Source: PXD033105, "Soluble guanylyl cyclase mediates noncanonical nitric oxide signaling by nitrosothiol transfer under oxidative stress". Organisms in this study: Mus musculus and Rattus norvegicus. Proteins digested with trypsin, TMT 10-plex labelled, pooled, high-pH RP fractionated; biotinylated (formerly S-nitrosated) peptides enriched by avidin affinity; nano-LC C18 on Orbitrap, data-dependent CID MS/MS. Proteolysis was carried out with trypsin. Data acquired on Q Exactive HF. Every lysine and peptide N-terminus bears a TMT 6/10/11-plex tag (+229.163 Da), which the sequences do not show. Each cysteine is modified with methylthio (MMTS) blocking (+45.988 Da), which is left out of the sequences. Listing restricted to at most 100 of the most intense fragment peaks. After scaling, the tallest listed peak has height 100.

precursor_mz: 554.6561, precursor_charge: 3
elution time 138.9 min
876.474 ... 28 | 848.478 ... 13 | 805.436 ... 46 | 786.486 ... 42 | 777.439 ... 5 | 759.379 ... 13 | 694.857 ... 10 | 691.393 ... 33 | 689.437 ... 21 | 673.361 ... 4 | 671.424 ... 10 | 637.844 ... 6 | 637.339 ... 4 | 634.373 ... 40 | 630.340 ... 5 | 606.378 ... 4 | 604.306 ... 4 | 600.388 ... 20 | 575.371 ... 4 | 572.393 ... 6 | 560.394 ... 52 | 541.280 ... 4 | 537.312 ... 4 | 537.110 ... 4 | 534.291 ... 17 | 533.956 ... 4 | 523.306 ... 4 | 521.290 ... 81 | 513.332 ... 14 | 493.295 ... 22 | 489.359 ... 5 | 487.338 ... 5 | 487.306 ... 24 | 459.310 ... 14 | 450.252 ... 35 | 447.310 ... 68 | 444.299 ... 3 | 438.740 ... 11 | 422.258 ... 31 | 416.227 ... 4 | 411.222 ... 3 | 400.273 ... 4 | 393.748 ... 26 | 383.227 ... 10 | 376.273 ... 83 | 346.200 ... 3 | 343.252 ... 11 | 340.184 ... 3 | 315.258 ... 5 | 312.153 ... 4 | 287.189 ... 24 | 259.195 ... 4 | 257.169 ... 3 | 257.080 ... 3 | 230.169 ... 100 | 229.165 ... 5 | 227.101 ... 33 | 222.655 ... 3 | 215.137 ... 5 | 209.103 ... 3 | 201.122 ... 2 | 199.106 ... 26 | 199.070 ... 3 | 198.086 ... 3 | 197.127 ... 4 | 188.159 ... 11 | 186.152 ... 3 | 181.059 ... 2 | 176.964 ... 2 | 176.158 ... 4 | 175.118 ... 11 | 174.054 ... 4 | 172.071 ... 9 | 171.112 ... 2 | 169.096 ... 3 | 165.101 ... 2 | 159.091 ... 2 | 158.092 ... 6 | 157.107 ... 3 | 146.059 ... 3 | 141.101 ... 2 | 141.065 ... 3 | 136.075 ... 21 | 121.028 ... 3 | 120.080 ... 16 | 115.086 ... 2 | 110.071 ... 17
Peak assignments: 376.273 = y1 | 447.310 = y2 | 560.394 = y3 | 689.437 = y4 | 786.486 = y5 | 393.748 = y5^2+ | 287.189 = b1 | 450.252 = b2 | 521.290 = b3 | 634.373 = b4 | 691.393 = b5 | 805.436 = b6 | 876.474 = b7 | 671.424 = y4-18 | 259.195 = a1 | 422.258 = a2 | 493.295 = a3 | 606.378 = a4 | 777.439 = a6 | 848.478 = a7 | 141.101 = internal AP-28 | 169.096 = internal AP | 171.112 = internal IG | 172.071 = internal GN | 199.106 = internal PE-28 | 227.101 = internal PE | 340.184 = internal PEL | 411.222 = internal APEL | 136.075 = imm. Y | 230.169 = tag ion
What it could be: {"GYAIGNAPELAK": "99%"}
Mods: only the fixed ones; Chemical formula: C70[13C]8H126N16[15N]2O21; Monoisotopic mass: 1660.9554 Da; Precursor error: -5.4 ppm; Cleavages seen: 11 of 11; Neutral mass: 1660.946 Da